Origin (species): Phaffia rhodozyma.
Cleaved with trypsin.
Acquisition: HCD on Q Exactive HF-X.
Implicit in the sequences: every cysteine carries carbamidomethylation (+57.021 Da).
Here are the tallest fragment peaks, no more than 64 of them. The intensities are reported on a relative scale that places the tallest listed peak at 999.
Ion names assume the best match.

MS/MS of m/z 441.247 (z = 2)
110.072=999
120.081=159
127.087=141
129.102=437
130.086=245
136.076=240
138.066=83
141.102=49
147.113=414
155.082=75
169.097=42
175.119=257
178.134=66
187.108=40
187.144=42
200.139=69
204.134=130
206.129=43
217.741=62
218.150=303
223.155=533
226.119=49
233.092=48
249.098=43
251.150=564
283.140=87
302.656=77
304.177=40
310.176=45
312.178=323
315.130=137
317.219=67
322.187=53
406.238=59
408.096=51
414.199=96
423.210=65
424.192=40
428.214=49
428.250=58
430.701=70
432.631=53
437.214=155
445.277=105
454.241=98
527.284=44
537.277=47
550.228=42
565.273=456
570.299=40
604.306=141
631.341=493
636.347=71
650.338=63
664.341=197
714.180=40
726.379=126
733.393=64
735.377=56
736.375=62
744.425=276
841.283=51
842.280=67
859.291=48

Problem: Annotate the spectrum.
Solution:
imm(H): 110.072
y1-H2O: 129.102
y1-NH3: 130.086
y1: 147.113
y2-H2O: 200.139
y2: 218.150
a2: 223.155
b2: 251.150
b5²⁺: 283.140
b3-H2O: 304.177
internal ADQ: 315.130
y3: 317.219
b3: 322.187
internal ADQV: 414.199
internal LADQ: 428.214
y4-NH3: 428.250
b4: 437.214
y4: 445.277
a5: 537.277
b5: 565.273
y6: 631.341
a6: 636.347
b6: 664.341
b7: 735.377
y7: 744.425

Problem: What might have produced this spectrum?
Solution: HLADQVAK (prob. 99%)

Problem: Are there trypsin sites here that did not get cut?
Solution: No, none.

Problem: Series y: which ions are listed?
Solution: y1, y2, y3, y4, y6 and y7.